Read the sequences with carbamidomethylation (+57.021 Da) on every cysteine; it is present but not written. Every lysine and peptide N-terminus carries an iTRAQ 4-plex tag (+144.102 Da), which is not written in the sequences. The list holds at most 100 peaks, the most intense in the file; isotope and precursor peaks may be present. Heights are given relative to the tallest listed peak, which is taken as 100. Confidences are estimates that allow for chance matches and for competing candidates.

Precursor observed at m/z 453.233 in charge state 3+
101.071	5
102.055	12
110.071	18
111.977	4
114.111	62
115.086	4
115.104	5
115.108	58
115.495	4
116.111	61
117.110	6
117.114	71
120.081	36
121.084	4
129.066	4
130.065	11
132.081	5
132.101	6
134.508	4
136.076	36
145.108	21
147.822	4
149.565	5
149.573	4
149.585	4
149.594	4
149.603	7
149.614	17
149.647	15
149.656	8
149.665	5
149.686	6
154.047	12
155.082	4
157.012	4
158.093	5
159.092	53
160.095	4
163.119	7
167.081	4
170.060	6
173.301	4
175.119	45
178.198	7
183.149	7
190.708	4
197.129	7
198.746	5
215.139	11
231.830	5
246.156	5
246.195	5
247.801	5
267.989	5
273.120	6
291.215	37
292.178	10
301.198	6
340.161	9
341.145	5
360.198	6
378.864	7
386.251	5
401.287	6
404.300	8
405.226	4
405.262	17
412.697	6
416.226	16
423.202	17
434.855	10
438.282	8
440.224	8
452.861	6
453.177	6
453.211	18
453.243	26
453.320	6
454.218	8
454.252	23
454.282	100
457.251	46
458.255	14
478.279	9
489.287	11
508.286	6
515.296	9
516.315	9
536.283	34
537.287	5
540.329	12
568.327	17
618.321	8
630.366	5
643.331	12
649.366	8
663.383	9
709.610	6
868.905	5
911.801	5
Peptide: FLYM[+15.9949]WPNAR
How sure: 0.99
Calculated monoisotopic mass: 1356.6771 Da; Protein match: Methylcrotonoyl-CoA carboxylase beta chain, mitochondrial (Mccc2, Q3ULD5); Protein positions: 461-469
What each peak is: 117.114 reporter, 114.111 reporter, 116.111 reporter, 115.108 reporter, 159.092 W immonium, 457.251 y4, 175.119 y1, 136.076 Y immonium, 120.081 F immonium, 145.108 intact tag, 568.327 b3, 405.262 b2, 458.255 y4 iso1, 643.331 y5, 540.329 a3, 292.178 b1, 440.224 y4-NH3, 117.110 reporter, 360.198 y3, 246.156 y2, 158.093 y1-NH3, 115.104 reporter, 160.095 W immonium iso1, 121.084 F immonium iso1

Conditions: Organism(s): Mus musculus. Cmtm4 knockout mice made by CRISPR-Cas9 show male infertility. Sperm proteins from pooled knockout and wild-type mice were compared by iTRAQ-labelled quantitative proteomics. Sample details: material: sperm; itraq mix: Cmtm4 knockout and wild type. The proteins underwent trypsin digestion. Acquired on Q Exactive.